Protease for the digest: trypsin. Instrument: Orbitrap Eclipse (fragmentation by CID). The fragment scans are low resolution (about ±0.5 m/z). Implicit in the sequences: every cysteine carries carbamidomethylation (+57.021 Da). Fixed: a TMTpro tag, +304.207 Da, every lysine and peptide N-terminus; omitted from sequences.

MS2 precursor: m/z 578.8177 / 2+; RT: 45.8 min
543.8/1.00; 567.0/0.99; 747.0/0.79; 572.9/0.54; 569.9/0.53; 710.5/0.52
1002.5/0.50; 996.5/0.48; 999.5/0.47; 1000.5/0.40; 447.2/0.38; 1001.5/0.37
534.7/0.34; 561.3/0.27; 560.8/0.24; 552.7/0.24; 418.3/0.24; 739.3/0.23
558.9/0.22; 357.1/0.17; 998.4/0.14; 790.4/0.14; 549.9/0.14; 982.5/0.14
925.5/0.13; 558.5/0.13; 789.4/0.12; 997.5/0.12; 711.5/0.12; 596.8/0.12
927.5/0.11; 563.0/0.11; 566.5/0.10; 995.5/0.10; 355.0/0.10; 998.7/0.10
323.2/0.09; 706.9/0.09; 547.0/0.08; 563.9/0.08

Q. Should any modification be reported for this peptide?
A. None.

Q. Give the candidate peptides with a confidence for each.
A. LYESQGR, strong

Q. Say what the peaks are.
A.
* 569.9 = p-H2O++
* 710.5 = b3+
* 447.2 = y4+
* 418.3 = b1+
* 739.3 = y6+
* 982.5 = b6+
* 925.5 = b5+
* 711.5 = b3+ isotope

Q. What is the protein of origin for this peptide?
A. alpha-mannosidase (KY5_6388c, A0A291QIR7), residues 960 to 966.